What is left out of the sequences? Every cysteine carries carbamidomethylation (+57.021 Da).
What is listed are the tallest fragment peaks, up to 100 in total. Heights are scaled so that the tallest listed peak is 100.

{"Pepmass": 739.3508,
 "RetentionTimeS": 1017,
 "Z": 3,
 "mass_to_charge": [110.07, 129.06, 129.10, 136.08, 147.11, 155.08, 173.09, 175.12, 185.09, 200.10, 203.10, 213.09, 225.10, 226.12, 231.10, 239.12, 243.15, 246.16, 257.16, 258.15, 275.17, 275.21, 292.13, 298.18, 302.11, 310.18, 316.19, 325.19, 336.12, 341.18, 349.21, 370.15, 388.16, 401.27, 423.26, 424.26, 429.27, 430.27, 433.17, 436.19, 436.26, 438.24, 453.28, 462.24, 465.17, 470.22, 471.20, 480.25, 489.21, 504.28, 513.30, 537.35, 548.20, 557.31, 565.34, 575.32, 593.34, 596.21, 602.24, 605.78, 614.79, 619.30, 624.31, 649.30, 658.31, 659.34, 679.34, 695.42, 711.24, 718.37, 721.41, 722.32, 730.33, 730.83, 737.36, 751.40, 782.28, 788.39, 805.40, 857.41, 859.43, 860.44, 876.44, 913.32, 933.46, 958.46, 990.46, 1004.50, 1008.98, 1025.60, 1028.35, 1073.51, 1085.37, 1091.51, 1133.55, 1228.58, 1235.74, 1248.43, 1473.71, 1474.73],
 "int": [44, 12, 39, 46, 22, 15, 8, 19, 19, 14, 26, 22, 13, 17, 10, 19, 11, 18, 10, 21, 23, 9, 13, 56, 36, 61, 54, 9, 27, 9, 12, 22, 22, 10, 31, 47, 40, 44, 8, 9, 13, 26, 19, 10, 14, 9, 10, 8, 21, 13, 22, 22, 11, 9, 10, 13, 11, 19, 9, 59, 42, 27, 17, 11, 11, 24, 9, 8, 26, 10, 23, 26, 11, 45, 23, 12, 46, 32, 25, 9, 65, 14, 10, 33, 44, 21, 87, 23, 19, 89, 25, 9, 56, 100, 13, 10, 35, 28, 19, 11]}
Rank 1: GAATGQQEPDKEAGASVDEVTR
Reliability: confident, 99%
Calculated monoisotopic mass: 2215.0353 Da
Matched intensity: 16%
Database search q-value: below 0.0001
Measured neutral mass: 2215.031 Da
Order taken from the database: G1-A2, G5-E8, P9-K11, E19-T21
Fragment assignments:
| m/z | ion |
|---|---|
| 175.12 | y1 |
| 504.28 | y4 |
| 619.30 | y5 |
| 718.37 | y6 |
| 805.40 | y7 |
| 876.44 | y8 |
| 933.46 | y9 |
| 1004.50 | y10 |
| 1133.55 | y11 |
| 1473.71 | y14 |
| 737.36 | y14++ |
| 958.46 | y18++ |
| 1008.98 | y19++ |
| 129.06 | b2 |
| 200.10 | b3 |
| 788.39 | y7-NH3 |
| 859.43 | y8-NH3 |
| 857.41 | y16-NH3++ |

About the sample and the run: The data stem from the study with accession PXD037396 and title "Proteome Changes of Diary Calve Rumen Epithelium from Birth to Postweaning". Biological source: Bos taurus. The study follows how the rumen epithelium of dairy calves changes in protein make-up from birth to after weaning. Male Holstein calves were sampled at day 0, 30, 60 and 90 of age, five per age. Their rumen epithelium was profiled by label-free shotgun proteomics. The sample: strain: Holstein; material: rumen epithelium. Enzymatic digestion was performed using trypsin. Acquired on Q Exactive HF with HCD.